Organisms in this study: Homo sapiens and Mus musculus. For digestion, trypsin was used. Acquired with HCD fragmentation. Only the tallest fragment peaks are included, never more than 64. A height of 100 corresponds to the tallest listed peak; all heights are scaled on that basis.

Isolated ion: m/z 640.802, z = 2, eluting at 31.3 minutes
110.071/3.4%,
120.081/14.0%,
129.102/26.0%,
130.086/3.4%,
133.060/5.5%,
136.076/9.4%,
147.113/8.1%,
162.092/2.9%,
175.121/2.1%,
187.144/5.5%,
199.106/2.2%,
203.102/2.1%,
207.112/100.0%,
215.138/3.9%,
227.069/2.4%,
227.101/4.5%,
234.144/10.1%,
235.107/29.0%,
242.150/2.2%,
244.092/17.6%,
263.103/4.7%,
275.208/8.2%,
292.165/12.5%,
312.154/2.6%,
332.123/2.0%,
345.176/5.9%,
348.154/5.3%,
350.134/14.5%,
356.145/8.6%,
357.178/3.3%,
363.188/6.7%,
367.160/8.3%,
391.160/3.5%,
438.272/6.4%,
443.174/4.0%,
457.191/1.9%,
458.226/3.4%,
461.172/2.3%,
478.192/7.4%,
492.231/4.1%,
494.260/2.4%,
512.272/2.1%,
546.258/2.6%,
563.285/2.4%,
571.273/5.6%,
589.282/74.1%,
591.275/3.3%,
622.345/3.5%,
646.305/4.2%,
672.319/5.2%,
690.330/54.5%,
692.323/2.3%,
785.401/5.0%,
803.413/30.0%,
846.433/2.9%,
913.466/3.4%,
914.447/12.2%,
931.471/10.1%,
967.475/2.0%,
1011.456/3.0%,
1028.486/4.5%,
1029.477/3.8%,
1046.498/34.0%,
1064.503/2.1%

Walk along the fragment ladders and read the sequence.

Given a precursor m/z of 640.802 and a charge of 2+, the neutral mass equals 1279.589 Da.

y-ion ladder, read starting at the C-terminus, from H2O plus a proton (19.018):
y1 147.113: +128.095 = K
y2 234.144: +87.031 = S
y3 363.188: +129.044 = E
y4 492.231: +129.043 = E
y5 589.282: +97.051 = P
y6 690.330: +101.048 = T
y7 803.413: +113.083 = L/I
y8 931.471: +128.058 = Q
y9 1046.498: +115.027 = D
Last y -> MH+ (whole peptide): 234.10 = perhaps A + Y, or F + S, or H + P (order unknown)

b-ion series, N-terminus onward, starting at 1.007 (a proton):
b2 235.107: +234.100 = perhaps A + Y, or F + S, or H + P (order unknown)
b3 350.134: +115.027 = D
b4 478.192: +128.058 = Q
b5 591.275: +113.083 = L/I
b6 692.323: +101.048 = T

These singly charged ions give only part of the sequence: [gap 234.100]DQLTPEESK. L is written for L/I.

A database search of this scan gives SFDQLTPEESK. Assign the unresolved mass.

SF accounts for the 234.100 gap (calc. 234.100).
Peptide mass: 1279.593 Da (calculated).

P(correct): 0.99
Fragment annotation: {"147.113": "y1", "234.144": "y2", "363.188": "y3", "492.231": "y4", "589.282": "y5", "690.330": "y6", "803.413": "y7", "931.471": "y8", "1046.498": "y9", "235.107": "b2", "350.134": "b3", "478.192": "b4", "591.275": "b5", "692.323": "b6", "129.102": "y1-H2O", "130.086": "y1-NH3", "345.176": "y3-H2O", "571.273": "y5-H2O", "672.319": "y6-H2O", "785.401": "y7-H2O", "913.466": "y8-H2O", "914.447": "y8-NH3", "1028.486": "y9-H2O", "1029.477": "y9-NH3", "332.123": "b3-H2O", "207.112": "a2", "563.285": "a5", "187.144": "internal LT-CO", "199.106": "internal TP", "215.138": "internal LT", "227.101": "internal PE", "242.150": "internal QL", "244.092": "internal DQ", "263.103": "internal FD", "356.145": "internal PEE", "357.178": "internal DQL", "391.160": "internal FDQ", "443.174": "internal PEES", "457.191": "internal TPEE", "458.226": "internal DQLT", "120.081": "imm(F)"}